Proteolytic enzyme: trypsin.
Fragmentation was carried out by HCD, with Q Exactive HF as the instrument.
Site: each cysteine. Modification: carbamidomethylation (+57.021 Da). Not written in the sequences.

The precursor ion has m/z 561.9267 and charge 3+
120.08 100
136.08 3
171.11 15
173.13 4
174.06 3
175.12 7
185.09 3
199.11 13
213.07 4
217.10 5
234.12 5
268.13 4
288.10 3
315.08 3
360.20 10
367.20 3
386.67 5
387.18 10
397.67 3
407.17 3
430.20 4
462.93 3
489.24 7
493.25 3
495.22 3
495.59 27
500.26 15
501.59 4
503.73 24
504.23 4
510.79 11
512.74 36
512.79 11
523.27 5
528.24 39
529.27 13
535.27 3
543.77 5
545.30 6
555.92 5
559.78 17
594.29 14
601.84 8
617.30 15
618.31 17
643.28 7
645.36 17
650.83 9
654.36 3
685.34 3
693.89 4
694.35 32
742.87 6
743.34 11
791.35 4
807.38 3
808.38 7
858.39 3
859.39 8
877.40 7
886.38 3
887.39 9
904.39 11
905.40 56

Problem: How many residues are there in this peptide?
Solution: Peptide length = 14 residues.

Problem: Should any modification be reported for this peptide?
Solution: Yes, this peptide carries phosphorylation on S5 and phosphorylation on S10.

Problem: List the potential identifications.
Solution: TPSIS(+79.97)PVRVS(+79.97)PNNR (high, 99%)

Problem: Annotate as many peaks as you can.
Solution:
- y7-NH3, 905.40
- y13 3+, 528.24
- y12-H3PO4 2+, 694.35
- y9 2+, 559.78
- a2, 171.11
- y4, 500.26
- y10-H3PO4 2+, 594.29
- b2, 199.11
- prec-H3PO4 3+, 529.27
- y12 2+, 743.34
- y9-H3PO4 2+, 510.79
- y11-H3PO4 2+, 650.83
- y10 2+, 643.28
- y1, 175.12
- y13-H3PO4 2+, 742.87
- prec-H2O 3+, 555.92
- b10-H3PO4 2+, 543.77
- b3-H2O, 268.13